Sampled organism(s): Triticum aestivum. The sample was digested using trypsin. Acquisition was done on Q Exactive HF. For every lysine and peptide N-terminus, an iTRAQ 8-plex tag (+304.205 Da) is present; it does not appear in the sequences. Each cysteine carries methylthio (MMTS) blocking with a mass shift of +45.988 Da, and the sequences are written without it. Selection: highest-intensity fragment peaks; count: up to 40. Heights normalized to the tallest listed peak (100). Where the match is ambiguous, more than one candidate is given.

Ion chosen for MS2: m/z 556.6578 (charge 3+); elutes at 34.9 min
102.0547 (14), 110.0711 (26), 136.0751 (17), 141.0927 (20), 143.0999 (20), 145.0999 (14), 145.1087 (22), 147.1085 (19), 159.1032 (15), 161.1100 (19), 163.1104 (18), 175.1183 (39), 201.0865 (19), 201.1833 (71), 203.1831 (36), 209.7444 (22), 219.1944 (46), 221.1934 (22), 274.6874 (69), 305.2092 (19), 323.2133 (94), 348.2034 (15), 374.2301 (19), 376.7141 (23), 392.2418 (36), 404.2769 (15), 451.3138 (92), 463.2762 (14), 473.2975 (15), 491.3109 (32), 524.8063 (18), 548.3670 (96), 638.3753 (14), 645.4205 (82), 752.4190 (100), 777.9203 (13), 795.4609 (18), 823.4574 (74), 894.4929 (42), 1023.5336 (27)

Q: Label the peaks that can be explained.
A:
ion	m/z
imm(E)	102.0547
internal AE	201.0865
y2++	274.6874
intact tag	305.2092
y3++	323.2133
b1	392.2418
y1	451.3138
b2-H2O	473.2975
b2	491.3109
y2	548.3670
b3	638.3753
y3	645.4205
b5	752.4190
a6	795.4609
b6	823.4574
b7	894.4929
b8	1023.5336

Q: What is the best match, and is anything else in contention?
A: SVFGGAAEPPK
Probability correct: 0.99
Other possibilities: none found

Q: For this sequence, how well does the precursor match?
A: By calculation the m/z is 556.6574, which means an error of +0.7 ppm.

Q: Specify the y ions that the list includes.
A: y1, y2 and y3.